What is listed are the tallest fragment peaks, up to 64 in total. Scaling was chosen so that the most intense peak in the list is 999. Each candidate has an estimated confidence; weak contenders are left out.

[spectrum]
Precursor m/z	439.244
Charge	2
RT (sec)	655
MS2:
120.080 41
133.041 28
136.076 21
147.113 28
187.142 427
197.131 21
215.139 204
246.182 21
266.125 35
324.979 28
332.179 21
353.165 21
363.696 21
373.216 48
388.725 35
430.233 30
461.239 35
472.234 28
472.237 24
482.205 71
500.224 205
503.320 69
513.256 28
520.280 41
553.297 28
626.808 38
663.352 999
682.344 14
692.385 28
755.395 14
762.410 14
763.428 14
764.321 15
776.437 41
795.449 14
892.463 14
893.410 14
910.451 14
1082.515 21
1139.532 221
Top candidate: TIC[+57.0215]SGLVK 95%
Elemental formula: C37H68N10O12S
Matched intensity: 62%
Bonds covered: 5 of 7
Stretches of unproven order: S4-L6
Peak annotations: 147.113 is y1 +K, 246.182 is y2 +V, 503.320 is y5 +SGL, 663.352 is y6 +C[+57.0215], 332.179 is y6^2, 776.437 is y7 +I, 388.725 is y7^2, 215.139 is b2 +TI, 197.131 is b2-18, 187.142 is a2

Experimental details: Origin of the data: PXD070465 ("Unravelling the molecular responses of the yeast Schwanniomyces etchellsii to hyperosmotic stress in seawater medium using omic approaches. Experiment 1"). Protease used: trypsin. The instrument used was TripleTOF 6600+.